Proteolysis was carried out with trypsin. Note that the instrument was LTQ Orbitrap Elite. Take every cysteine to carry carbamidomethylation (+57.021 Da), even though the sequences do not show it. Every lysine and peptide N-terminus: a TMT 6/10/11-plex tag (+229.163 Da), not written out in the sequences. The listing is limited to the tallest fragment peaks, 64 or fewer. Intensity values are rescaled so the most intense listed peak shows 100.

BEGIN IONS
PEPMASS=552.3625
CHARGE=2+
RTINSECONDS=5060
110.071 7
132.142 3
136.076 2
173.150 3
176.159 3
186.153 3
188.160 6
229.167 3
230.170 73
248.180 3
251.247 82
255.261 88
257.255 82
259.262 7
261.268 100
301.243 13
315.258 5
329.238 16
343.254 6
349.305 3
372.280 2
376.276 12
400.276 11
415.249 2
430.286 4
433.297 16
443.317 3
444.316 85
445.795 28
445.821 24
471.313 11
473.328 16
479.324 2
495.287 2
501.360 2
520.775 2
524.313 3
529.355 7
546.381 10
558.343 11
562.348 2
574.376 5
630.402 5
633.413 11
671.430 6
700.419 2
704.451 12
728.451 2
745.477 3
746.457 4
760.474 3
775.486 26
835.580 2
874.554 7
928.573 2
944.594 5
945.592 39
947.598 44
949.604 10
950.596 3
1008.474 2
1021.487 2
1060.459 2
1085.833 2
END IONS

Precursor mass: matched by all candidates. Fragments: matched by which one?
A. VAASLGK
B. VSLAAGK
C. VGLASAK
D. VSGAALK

Candidate A, VAASLGK. b and y ions with a match: 12 for A, 7 for B, 4 for C and 4 for D.

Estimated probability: 99%
Peak assignments: y1 +K at 376.276, y2 +G at 433.297, y3 +L at 546.381, y4 +S at 633.413, y5 +A at 704.451, y6 +A at 775.486, b1 +V at 329.238, b2 +A at 400.276, b3 +A at 471.313, b4 +S at 558.343, b5 +L at 671.430, b6 +G at 728.451, y3-NH3 at 529.355, a1 at 301.243, a2 at 372.280, a3 at 443.317, whole tag at 230.170